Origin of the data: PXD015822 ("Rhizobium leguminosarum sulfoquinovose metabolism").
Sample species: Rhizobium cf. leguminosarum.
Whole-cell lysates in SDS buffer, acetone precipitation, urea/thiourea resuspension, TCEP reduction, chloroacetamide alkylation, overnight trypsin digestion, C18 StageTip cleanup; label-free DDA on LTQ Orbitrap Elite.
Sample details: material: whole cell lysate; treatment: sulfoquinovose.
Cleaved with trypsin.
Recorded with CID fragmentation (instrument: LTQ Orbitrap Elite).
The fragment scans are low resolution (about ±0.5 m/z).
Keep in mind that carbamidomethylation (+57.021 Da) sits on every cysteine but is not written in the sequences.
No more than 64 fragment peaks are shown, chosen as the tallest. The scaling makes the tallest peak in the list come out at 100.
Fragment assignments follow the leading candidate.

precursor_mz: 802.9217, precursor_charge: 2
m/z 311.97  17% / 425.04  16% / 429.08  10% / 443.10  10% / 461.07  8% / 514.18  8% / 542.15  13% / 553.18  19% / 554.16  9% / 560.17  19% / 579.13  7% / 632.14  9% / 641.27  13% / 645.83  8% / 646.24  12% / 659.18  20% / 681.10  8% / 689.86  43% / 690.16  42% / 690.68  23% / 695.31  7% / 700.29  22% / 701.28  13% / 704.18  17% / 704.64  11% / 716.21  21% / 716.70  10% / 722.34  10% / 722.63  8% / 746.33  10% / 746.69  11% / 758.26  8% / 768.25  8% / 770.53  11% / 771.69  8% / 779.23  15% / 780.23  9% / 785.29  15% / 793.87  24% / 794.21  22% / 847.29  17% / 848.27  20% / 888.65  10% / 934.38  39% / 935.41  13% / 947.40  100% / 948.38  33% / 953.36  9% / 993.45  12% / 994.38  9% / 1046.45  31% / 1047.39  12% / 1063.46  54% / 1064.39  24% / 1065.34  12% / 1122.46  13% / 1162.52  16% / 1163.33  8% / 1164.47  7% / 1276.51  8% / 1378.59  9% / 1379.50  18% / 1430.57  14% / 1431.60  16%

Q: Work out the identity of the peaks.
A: 311.97: y(2), 425.04: b(4)-H2O or y(3), 443.10: b(4), 514.18: a(5), 542.15: b(5), 553.18: y(4), 554.16: y(4) 13C, 646.24: y(10)^2, 689.86: y(11)^2, 700.29: y(5), 701.28: y(5) 13C, 746.33: y(12)^2, 758.26: b(7), 793.87: precursor-H2O^2, 847.29: y(6), 934.38: y(7), 935.41: y(7) 13C, 1063.46: y(8), 1064.39: y(8) 13C, 1162.52: y(9), 1163.33: y(9) 13C, 1276.51: b(11)-NH3, 1378.59: y(11), 1430.57: b(12)

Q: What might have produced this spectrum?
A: ILSEVESFFQIHR (prob. 99%)

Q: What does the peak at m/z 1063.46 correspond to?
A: The ion at m/z 1063.46 is y(8), corresponding to the last 8 residues (ESFFQIHR), charge 1+.